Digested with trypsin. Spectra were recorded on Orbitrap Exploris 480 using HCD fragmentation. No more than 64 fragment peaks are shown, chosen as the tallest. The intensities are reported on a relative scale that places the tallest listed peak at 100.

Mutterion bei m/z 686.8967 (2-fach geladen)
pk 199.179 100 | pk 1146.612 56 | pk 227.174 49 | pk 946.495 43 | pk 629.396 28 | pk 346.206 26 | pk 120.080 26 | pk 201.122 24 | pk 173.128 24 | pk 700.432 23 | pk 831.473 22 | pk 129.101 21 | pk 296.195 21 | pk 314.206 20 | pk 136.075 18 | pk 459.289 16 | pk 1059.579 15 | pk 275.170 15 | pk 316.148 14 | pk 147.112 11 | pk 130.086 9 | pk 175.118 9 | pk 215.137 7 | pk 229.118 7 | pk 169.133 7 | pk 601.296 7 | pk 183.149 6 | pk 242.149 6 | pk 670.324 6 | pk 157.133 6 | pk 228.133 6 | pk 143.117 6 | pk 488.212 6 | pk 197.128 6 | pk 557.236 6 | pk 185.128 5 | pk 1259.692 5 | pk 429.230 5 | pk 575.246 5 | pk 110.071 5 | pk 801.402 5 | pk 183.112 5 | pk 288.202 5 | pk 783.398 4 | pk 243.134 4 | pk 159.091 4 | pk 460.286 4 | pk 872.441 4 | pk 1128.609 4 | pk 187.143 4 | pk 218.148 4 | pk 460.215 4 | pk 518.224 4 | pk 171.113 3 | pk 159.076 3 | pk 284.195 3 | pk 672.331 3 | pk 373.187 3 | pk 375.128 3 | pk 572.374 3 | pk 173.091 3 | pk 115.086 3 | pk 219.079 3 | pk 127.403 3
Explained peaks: 147.112 is y1, 218.148 is y2, 275.170 is y3, 346.206 is y4, 459.289 is y5, 572.374 is y6, 629.396 is y7, 700.432 is y8, 831.473 is y9, 946.495 is y10, 1059.579 is y11, 1146.612 is y12, 1259.692 is y13, 227.174 is b2, 314.206 is b3, 129.101 is y1-H2O, 130.086 is y1-NH3, 201.122 is y2-NH3, 1128.609 is y12-H2O, 296.195 is b3-H2O, 783.398 is b8-H2O, 199.179 is a2, 143.117 is int GL-CO, 157.133 is int IA-CO, 171.113 is int GL, 185.128 is int IA, 229.118 is int LD, 242.149 is int AGL, 284.195 is int GLI, 316.148 is int SLD, 373.187 is int MAGL, 375.128 is int DMAG, 429.230 is int LSLD
Sequences that fit:
  ILSLDMAGLIAGAK | 99%
Modifications: none
Formula: C61H109N15O18S
Calculated mass: 1371.7796 Da
Share of listed intensity explained: 74%
Measured neutral mass: 1371.779 Da